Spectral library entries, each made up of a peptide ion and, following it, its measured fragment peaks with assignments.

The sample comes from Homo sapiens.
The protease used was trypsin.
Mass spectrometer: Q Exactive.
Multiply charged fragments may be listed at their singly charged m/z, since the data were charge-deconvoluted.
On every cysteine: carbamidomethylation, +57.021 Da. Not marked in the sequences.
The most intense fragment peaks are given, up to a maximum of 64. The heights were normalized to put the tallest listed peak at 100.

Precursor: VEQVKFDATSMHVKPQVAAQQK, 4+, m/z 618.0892
2469.296 : 100.0 <p+>
1236.686 : 41.3
869.481 : 33.0 <y8+>
2014.054 : 29.5 <y18+>
2370.225 : 28.7 <y21+>
545.302 : 26.9 <y5+>
2224.160 : 20.9 <y20-NH3+>
2113.115 : 19.8 <y19+>
357.176 : 19.0 <b3+>
1451.776 : 19.0 <y13+>
2465.394 : 17.2
1364.736 : 15.4 <y12+>
644.371 : 14.9 <y6+>
1623.863 : 14.6 <y15+>
2226.138 : 13.8
2352.216 : 13.8 <y21-H2O+>
1226.609 : 13.1
742.053 : 12.6
2450.254 : 10.4
474.269 : 10.4 <y4+>
435.244 : 9.3 <y8++>
2335.173 : 9.3
1886.956 : 9.2
1896.988 : 8.9
1552.823 : 8.5 <y14+>
1234.698 : 8.4
2369.213 : 7.5
2242.167 : 7.3
1798.930 : 7.2
1000.503 : 7.1 <b9-H2O+>
870.439 : 7.1
1217.678 : 7.0
846.436 : 6.9 <b7+>
1851.650 : 6.9
1373.651 : 6.8 <b12+>
257.160 : 6.7 <y2-H2O+>
869.955 : 6.7 <y16++>
1102.587 : 6.6
2468.016 : 6.6
573.291 : 6.5
1219.616 : 6.3
1132.582 : 6.3
2242.181 : 6.2
1188.630 : 6.1
1169.635 : 6.0
2355.221 : 5.9
403.227 : 5.9 <y3+>
1128.518 : 5.8
747.358 : 5.7
685.849 : 5.5
835.433 : 5.5
1164.590 : 5.4
1477.761 : 5.4
879.566 : 5.3
1750.900 : 5.2
997.576 : 5.0 <y9+>
678.354 : 5.0
1767.980 : 5.0
368.196 : 4.8
1867.955 : 4.7 <y17-H2O+>
1951.008 : 4.6
580.326 : 4.6
325.186 : 4.6 <int(PQV)>
1050.564 : 4.4
Probability correct: 90%